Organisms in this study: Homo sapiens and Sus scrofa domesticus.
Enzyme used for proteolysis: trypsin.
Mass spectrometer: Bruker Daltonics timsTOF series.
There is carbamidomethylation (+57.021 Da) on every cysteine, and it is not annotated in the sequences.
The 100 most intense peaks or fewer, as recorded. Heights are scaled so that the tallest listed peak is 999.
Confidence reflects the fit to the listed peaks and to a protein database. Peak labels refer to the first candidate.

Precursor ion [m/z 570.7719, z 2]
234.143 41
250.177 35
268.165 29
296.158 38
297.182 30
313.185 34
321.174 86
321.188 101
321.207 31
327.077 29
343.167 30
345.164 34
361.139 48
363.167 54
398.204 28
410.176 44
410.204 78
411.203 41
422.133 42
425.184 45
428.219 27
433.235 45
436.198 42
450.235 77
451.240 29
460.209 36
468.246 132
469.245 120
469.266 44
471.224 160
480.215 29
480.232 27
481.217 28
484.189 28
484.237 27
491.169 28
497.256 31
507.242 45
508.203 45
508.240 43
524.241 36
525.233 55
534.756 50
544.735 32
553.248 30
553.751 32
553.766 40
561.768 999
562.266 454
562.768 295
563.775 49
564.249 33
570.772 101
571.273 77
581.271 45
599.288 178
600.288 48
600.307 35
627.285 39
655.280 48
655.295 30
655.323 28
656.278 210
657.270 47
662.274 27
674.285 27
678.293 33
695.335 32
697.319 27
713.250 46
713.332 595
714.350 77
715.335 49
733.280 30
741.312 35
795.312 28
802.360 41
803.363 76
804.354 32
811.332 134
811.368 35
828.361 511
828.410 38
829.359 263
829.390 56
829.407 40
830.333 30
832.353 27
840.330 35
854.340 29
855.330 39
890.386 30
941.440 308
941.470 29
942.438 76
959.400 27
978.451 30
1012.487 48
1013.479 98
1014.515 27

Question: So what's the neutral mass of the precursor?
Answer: 1139.529 Da, from (m/z − 1.00728) × 2.

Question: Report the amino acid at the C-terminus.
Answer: Lysine (K)

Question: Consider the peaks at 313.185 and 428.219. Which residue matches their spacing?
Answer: Here the gap is 115.034, a match for aspartate (D) with its residue mass of 115.027.

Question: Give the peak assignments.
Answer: y_2+ = 234.143; b_3-NH3+ = 296.158; b_3+ = 313.185; y_3+ = 321.174; b_4-H2O+ = 410.204; b_4-H2O+ 13C = 411.203; b_4+ = 428.219; y_4-H2O+ = 450.235; y_4-H2O+ 13C = 451.240; y_4+ = 468.246; y_8++ = 471.224; b_5-H2O+ = 524.241; b_5-NH3+ = 525.233; precursor-H2O++ = 561.768; precursor-H2O++ 13C = 562.266; precursor-H2O++ 13C2 = 562.768; precursor++ = 570.772; precursor++ 13C = 571.273; y_5-H2O+ = 581.271; y_5+ = 599.288; y_5+ 13C = 600.288; b_6-H2O+ = 655.280; b_6-NH3+ = 656.278; y_6+ = 713.332; b_7-H2O+ = 802.360; y_7-NH3+ = 811.332; y_7+ = 828.361; y_7+ 13C = 829.359; b_8-NH3+ = 890.386; y_8+ = 941.440; y_8+ 13C = 942.438; y_9+ = 1012.487

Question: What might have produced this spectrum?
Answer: QALDNMFSSK - high, 99%

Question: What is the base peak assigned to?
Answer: Assignment for m/z 561.768: precursor-H2O++, i.e. the whole peptide after loss of water.

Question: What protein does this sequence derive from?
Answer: Gastrokine-2 (GKN2, Q86XP6, Homo sapiens), residues 105 to 114.

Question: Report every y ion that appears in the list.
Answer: y2, y3, y4, y5, y6, y7, y8 and y9.